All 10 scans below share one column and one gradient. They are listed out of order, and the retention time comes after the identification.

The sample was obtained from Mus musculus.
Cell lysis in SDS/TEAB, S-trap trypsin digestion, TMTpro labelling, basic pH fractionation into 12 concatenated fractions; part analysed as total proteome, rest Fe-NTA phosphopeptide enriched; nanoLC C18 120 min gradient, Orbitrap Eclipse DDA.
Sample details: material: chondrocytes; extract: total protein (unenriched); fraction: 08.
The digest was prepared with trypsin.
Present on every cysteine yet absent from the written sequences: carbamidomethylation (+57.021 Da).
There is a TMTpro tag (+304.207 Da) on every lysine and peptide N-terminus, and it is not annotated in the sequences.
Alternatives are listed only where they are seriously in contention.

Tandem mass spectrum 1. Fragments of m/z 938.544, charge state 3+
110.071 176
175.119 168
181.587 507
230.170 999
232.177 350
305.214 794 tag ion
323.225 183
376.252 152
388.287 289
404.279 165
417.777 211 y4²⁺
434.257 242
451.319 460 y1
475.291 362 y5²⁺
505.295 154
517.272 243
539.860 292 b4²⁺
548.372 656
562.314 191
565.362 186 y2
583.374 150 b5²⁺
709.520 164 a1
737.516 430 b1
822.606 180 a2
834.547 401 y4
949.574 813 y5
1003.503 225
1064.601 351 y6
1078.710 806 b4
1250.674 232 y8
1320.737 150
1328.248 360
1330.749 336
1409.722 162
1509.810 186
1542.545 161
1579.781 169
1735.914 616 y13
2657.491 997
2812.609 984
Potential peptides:
#1 KILDSVGIEADDDRLNK (99%)
tR = 83.4 min

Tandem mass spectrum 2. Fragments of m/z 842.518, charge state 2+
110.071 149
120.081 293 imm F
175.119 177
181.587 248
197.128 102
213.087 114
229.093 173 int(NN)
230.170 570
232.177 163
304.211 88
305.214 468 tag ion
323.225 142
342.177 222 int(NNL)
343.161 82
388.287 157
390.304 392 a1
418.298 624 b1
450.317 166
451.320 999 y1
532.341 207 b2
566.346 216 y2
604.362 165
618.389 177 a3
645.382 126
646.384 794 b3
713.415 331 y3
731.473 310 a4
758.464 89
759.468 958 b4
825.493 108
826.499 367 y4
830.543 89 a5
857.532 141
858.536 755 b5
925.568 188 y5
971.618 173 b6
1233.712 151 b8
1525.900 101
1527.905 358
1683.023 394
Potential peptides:
#1 LNNLVLFDK (99%)
tR = 108.7 min

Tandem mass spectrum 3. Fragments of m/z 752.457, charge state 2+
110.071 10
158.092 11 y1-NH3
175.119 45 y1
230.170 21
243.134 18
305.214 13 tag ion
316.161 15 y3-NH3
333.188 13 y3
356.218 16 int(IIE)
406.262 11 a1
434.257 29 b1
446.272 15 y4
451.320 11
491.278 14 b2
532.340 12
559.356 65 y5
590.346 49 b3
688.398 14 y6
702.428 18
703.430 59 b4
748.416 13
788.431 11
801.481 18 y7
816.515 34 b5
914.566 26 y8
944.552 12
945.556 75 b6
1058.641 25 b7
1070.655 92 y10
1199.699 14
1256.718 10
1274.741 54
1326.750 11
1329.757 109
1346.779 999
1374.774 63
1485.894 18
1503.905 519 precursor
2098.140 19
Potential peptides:
#1 EGVIIEILASR (99%)
tR = 116.2 min

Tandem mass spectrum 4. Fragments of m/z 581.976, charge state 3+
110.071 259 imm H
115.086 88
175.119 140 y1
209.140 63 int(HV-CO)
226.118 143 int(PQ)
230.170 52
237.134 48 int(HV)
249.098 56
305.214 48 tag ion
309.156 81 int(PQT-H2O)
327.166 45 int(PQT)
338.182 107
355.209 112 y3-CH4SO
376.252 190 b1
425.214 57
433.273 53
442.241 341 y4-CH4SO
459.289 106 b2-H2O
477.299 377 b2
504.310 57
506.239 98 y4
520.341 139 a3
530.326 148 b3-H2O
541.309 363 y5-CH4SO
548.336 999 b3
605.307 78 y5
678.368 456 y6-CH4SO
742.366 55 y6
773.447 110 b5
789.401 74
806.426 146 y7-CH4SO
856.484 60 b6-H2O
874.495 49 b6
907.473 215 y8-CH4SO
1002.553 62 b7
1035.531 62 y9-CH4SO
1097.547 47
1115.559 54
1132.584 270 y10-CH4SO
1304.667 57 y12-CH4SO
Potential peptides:
#1 ATAPQTQHVSPM[Oxidation]R (99%)
tR = 28.6 min

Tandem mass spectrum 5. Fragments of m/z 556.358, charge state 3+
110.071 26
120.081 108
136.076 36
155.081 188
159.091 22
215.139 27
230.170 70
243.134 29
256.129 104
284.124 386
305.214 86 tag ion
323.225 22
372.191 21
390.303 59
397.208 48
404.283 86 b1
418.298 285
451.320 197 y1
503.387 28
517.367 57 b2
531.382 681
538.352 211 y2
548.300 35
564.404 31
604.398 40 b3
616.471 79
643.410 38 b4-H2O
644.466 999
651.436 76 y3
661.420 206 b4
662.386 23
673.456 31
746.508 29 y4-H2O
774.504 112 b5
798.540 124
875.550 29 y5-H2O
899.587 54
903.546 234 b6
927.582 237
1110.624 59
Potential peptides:
#1 VLSGLEILSK (99%)
tR = 113.6 min

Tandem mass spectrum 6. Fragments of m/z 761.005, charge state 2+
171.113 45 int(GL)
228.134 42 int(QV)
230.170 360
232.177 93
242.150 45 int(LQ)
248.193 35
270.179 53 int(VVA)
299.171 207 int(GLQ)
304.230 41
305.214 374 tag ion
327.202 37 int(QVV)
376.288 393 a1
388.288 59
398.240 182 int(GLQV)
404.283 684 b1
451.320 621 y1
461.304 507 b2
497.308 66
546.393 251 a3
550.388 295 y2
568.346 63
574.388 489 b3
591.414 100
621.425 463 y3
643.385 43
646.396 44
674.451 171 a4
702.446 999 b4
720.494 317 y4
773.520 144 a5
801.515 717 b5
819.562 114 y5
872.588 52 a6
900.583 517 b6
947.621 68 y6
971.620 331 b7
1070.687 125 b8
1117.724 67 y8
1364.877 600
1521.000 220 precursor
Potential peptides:
#1 VGLQVVAVK (99%)
tR = 89.4 min

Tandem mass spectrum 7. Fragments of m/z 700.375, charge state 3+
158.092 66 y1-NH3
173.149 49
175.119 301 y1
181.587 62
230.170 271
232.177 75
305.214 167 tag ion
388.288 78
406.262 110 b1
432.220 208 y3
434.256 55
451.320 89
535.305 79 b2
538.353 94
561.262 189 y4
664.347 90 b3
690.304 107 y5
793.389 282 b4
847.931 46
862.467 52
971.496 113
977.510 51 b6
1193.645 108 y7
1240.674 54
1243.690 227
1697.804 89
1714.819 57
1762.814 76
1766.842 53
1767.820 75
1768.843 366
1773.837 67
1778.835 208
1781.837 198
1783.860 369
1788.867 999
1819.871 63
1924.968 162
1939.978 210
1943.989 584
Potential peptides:
#1 TEEELAKEEQER (99%)
tR = 48.3 min

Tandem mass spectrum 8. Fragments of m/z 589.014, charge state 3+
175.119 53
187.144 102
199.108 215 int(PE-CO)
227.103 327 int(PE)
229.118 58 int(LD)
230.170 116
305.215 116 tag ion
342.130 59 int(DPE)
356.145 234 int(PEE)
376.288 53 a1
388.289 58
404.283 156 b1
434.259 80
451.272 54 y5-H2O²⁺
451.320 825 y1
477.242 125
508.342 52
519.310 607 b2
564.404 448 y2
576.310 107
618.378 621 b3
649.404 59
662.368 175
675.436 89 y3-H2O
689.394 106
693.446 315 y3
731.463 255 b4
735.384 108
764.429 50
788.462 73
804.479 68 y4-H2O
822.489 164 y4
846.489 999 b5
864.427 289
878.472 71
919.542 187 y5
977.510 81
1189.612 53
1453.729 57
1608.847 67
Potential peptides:
#1 VDVLDPEELK (99%)
tR = 97.5 min

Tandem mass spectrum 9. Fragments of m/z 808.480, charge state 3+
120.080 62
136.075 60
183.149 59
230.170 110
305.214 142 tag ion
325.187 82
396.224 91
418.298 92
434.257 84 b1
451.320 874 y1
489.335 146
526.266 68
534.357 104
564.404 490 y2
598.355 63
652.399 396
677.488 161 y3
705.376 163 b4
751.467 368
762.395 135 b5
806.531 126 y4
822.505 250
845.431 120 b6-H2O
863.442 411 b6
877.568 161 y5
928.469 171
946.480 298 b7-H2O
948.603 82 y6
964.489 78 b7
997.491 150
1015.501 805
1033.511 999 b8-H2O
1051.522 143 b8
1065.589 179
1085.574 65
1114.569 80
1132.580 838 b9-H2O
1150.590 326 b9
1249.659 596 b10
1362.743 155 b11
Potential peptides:
#1 EVGDGTTSVVIIAAELLK (99%)
Likely interfering peptide: LAYVAAGDLAPINAFIGGLAAQEVM[Oxidation]K [z=4] - b2 489.335, y2 598.355, b3 652.399, b4 751.467, b5 822.505, b8 1065.589
tR = 132.5 min

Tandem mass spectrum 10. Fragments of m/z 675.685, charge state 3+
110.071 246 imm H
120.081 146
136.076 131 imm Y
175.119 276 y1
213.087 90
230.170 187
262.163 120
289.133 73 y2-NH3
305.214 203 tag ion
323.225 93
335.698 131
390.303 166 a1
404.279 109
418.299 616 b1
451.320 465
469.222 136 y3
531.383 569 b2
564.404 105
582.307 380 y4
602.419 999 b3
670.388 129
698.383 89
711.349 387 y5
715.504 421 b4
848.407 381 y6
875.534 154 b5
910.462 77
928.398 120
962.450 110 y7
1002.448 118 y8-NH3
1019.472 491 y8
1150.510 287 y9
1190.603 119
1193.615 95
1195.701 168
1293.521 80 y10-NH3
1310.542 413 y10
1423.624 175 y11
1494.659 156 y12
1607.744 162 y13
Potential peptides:
#1 ILALCMGNHELYMR (99%)
tR = 98.2 min